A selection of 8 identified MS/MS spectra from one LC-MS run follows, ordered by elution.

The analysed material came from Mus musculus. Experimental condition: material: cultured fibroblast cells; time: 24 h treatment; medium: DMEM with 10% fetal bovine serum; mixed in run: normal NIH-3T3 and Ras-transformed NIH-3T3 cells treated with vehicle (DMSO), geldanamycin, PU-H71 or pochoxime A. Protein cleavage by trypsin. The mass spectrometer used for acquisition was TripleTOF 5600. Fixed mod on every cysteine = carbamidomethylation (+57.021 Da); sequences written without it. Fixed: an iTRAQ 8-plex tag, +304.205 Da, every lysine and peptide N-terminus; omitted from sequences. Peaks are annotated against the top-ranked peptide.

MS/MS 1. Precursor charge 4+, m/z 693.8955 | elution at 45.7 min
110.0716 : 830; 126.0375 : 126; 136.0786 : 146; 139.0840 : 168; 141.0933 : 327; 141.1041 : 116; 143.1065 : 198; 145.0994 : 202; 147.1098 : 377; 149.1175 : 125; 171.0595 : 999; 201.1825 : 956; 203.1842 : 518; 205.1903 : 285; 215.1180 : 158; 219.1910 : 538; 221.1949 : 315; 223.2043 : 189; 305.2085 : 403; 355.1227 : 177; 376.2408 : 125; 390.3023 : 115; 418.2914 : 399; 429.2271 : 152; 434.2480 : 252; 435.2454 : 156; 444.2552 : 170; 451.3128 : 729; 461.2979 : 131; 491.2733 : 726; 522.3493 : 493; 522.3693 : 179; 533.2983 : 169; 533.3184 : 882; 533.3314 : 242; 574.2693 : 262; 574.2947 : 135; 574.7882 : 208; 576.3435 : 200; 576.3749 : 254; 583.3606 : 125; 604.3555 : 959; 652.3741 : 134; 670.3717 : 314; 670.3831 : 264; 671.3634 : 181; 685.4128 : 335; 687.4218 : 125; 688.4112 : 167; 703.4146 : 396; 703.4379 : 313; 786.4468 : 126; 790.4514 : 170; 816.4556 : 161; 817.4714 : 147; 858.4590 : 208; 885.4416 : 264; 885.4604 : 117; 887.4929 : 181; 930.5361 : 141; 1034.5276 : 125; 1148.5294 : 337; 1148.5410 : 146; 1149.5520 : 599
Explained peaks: intact tag at 305.2085, b1 at 434.2480, y1 at 451.3128, b2 at 491.2733, y2 at 522.3493, b3 at 604.3555, b4-H2O at 685.4128, b4 at 703.4146, b5-H2O at 786.4468, internal DIKE at 790.4514, b6-H2O at 887.4929
Potential peptides:
- EGIVTTAEQDIKEDIAK [0.90]

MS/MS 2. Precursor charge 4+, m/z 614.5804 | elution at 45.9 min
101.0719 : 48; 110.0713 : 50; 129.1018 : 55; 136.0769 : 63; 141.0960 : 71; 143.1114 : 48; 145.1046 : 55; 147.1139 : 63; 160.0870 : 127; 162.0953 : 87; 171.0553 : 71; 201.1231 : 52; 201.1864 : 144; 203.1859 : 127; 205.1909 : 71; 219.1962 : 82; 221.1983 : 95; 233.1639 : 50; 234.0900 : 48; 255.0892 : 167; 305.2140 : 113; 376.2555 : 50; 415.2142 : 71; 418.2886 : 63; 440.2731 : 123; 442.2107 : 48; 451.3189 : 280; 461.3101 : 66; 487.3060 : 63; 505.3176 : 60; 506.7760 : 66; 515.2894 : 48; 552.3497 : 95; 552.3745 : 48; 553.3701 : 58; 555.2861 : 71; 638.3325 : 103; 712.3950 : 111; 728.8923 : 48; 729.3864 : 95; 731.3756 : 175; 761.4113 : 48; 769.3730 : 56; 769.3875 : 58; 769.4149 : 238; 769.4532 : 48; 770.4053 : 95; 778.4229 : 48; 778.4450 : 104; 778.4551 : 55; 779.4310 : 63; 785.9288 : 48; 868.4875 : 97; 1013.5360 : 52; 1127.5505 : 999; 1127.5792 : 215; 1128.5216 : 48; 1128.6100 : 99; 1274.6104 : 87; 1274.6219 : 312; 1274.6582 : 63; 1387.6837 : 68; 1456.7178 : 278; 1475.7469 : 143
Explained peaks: internal LS at 201.1231, intact tag at 305.2140, y1 at 451.3189, b1 at 461.3101, b6^2 at 506.7760, y2 at 552.3745, b7-H2O^2 at 555.2861, y3 at 712.3950, b4-NH3 at 761.4113, y4 at 769.4149, b4 at 778.4450, y5 at 868.4875, b7 at 1127.5505, b8 at 1274.6219, b10-H2O at 1456.7178
Potential peptides:
- RTTDFSDFLSIVGCTK [0.99]

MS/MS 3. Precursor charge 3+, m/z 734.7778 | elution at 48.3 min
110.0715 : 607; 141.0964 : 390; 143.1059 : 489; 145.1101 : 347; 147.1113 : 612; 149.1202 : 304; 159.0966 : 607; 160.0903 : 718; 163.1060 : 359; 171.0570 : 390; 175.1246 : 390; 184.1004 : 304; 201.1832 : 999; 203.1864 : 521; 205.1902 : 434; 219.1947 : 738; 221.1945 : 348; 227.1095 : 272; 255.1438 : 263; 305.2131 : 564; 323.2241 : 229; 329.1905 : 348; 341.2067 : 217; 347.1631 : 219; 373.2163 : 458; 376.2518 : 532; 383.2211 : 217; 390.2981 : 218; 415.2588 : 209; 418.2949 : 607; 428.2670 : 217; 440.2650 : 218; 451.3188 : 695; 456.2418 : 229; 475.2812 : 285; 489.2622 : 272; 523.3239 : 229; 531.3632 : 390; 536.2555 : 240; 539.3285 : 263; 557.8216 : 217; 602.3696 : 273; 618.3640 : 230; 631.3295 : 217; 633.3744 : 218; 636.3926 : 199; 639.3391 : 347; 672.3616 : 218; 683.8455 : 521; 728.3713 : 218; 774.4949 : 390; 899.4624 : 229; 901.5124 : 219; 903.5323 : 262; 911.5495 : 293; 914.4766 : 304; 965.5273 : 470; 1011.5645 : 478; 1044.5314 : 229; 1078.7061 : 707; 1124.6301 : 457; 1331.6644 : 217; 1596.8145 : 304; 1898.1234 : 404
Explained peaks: y2-NH3 at 255.1438, intact tag at 305.2131, y3 at 373.2163, a1 at 390.2981, b1 at 418.2949, y6 at 672.3616, y8 at 914.4766, y9 at 1011.5645, b4 at 1078.7061, y10 at 1124.6301
Potential peptides:
- LLKDLPELALDTPR [0.90]

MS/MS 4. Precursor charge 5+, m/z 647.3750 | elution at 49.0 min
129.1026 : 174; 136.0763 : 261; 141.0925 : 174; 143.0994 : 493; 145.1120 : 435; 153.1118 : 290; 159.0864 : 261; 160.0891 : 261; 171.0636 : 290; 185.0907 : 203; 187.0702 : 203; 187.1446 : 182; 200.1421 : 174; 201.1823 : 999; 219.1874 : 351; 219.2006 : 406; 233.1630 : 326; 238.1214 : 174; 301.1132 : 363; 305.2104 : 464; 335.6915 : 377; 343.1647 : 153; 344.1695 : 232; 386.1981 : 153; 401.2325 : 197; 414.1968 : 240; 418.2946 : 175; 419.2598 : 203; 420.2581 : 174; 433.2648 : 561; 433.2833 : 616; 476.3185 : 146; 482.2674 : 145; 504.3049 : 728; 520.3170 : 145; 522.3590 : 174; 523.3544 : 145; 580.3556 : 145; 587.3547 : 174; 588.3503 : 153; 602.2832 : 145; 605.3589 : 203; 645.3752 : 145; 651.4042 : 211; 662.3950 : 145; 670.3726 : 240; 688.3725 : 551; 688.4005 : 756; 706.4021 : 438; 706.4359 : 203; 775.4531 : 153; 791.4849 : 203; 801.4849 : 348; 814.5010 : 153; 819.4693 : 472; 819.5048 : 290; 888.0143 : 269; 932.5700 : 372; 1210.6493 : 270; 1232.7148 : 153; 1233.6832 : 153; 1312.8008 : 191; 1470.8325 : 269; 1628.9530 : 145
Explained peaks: internal ADN at 301.1132, intact tag at 305.2104, internal IADN at 414.1968, b1 at 433.2648, a2 at 476.3185, b2 at 504.3049, y2 at 522.3590, b3-H2O at 587.3547, b3 at 605.3589, y3 at 651.4042, b4-H2O at 688.4005, b4 at 706.4021, b5-H2O at 801.4849, y10^2 at 888.0143, b6 at 932.5700, y6 at 1312.8008
Potential peptides:
- QATTIIADNIIFLSDQTKEKA [0.90]

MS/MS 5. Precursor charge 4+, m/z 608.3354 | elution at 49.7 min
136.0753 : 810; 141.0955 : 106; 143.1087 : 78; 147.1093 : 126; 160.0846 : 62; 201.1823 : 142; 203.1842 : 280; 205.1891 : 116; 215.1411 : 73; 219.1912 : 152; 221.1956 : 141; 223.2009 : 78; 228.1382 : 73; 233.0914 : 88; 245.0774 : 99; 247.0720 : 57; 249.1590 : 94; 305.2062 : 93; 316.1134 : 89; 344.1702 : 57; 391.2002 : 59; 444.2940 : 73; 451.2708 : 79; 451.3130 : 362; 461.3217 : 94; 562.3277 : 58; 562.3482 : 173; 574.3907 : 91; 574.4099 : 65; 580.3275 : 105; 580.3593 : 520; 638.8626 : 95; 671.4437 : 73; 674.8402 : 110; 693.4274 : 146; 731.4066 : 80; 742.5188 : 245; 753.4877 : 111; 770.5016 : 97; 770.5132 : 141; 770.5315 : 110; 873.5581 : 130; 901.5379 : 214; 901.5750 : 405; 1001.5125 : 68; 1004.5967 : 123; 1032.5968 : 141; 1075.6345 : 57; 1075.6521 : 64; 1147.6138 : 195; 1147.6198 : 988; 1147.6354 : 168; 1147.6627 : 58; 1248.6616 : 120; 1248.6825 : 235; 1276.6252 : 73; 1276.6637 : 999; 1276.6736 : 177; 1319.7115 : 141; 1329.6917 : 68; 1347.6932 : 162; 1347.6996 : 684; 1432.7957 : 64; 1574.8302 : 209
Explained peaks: Y immonium at 136.0753, internal DE at 245.0774, internal MD at 247.0720, internal DEA at 316.1134, y1 at 451.3130, b1 at 461.3217, y2-H2O at 562.3482, b2 at 574.3907, y2 at 580.3593, b3 at 671.4437, a4 at 742.5188, b4-NH3 at 753.4877, b4 at 770.5132, a5 at 873.5581, b5 at 901.5750, a6 at 1004.5967, b6 at 1032.5968, b7 at 1147.6198, a8 at 1248.6616, b8 at 1276.6736, a9 at 1319.7115, b9-H2O at 1329.6917, b9 at 1347.6996, b11 at 1574.8302
Potential peptides:
- RLPVMMDEALNYLEK [0.99]

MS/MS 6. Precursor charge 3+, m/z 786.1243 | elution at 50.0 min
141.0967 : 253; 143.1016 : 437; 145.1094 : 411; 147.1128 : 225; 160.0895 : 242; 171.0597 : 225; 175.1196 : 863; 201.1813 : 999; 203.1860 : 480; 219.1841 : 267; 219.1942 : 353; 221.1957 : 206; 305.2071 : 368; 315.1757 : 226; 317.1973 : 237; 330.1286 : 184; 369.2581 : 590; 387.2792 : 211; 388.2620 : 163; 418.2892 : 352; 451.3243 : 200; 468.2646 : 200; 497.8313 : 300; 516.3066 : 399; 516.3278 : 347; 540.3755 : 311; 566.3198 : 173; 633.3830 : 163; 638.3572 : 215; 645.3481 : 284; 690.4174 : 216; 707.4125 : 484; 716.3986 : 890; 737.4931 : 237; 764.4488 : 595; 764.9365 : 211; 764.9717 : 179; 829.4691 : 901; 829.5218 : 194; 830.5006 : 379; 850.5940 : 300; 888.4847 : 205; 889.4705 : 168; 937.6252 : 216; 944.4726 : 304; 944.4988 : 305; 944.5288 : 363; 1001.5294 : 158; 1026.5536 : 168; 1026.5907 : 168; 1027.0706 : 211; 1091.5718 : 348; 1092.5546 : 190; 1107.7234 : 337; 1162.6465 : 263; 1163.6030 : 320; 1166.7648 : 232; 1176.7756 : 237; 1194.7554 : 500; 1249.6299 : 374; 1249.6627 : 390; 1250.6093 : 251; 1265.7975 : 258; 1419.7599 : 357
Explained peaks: y1 at 175.1196, internal AEE at 330.1286, b1^2 at 369.2581, b4^2 at 497.8313, y4 at 516.3066, y5 at 645.3481, y6 at 716.3986, b9^2 at 764.4488, y7 at 829.4691, b2 at 850.5940, b3 at 937.6252, y8 at 944.4988, y9 at 1091.5718, b5 at 1107.7234, a6 at 1166.7648, b6-H2O at 1176.7756, b6 at 1194.7554, y11 at 1249.6299, b7 at 1265.7975, y13 at 1419.7599
Potential peptides:
- KLSGLSAFDIAEELVR [0.99]

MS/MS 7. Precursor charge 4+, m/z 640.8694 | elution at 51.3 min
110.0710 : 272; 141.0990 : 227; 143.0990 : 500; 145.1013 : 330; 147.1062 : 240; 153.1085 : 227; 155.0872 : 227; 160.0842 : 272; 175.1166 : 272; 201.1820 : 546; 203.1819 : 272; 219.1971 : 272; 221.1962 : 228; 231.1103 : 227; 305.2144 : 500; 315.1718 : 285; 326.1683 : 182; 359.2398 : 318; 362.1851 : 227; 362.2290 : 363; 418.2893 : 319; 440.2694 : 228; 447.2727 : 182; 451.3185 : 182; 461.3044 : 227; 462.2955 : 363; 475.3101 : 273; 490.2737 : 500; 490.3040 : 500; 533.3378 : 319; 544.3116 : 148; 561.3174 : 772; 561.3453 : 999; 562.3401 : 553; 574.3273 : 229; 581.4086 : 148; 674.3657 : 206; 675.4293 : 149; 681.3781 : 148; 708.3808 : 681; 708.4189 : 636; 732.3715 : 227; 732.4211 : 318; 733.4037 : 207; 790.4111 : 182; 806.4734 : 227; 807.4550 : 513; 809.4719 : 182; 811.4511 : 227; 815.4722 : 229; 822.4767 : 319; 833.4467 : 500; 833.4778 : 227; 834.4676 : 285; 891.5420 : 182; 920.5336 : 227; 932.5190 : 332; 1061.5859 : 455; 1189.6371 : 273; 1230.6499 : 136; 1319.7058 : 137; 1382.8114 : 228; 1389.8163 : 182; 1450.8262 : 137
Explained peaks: y1 at 175.1166, y3 at 359.2398, b1 at 362.2290, a2 at 462.2955, a3 at 533.3378, b3-NH3 at 544.3116, b3 at 561.3174, y5 at 574.3273, b4 at 708.3808, b9-NH3^2 at 806.4734, b5 at 807.4550, y8 at 833.4467, b6 at 920.5336, y9 at 932.5190
Potential peptides:
- GQAFVIFKEVTSATNALR [0.90]

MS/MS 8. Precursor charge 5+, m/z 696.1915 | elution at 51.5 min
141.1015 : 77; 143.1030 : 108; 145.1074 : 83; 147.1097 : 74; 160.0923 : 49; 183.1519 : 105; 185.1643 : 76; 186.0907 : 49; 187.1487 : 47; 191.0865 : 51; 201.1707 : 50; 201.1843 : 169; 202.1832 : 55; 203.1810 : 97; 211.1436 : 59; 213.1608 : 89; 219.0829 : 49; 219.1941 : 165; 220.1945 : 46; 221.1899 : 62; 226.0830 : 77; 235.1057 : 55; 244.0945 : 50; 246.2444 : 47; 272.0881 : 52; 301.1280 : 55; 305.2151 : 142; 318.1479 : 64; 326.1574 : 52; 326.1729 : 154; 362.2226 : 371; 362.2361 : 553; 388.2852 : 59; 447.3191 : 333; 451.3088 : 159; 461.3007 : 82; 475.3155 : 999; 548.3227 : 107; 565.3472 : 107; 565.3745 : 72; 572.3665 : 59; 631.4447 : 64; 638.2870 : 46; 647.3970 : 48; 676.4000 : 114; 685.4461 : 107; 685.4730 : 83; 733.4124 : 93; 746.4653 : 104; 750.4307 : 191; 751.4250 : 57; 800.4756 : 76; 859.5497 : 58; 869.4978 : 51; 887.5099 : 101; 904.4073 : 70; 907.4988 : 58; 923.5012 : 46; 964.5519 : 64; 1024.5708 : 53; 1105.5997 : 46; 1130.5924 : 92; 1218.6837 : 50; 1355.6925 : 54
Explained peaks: internal IP at 211.1436, internal SMV at 318.1479, b1 at 362.2361, a2 at 447.3191, y1 at 451.3088, b2 at 475.3155, y2-NH3 at 548.3227, y2 at 565.3472, b3 at 572.3665, internal VKD at 647.3970, y3-NH3 at 676.4000, b4 at 685.4461, y4-NH3 at 733.4124, internal VVKD at 746.4653, y4 at 750.4307, b5 at 800.4756, b6-H2O at 869.4978, b6 at 887.5099, y6 at 964.5519, b9-H2O at 1130.5924, y9 at 1355.6925
Potential peptides:
- GIPLDSSSSMVIVVKDFETIGQNK [0.90]